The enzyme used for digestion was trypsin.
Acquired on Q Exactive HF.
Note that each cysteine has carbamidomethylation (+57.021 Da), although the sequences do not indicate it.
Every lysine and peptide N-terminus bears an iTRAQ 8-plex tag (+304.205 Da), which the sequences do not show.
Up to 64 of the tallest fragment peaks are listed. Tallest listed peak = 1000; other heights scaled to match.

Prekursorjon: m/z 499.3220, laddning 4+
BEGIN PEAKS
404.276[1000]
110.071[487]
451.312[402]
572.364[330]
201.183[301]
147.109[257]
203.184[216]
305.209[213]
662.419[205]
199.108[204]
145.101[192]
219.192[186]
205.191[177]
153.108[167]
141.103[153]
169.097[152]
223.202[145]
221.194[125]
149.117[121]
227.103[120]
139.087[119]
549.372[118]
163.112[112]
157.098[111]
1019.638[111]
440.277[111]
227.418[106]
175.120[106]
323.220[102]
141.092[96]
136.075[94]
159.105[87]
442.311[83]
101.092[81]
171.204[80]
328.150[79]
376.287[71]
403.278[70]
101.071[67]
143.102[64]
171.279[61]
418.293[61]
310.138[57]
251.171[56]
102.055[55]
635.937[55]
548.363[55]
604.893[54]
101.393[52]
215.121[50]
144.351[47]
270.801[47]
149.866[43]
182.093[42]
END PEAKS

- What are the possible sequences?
  1) VPAVPETLKK (secure)

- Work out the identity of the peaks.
  102.06 [imm. E] | 305.21 [cleaved tag] | 404.28 [b1] | 442.31 [y2(2+)] | 451.31 [y1] | 549.37 [y4(2+)] | 572.36 [b3] | 604.89 [y5-H2O(2+)] | 662.42 [y6(2+)]

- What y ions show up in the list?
  y1, y2, y4 and y6.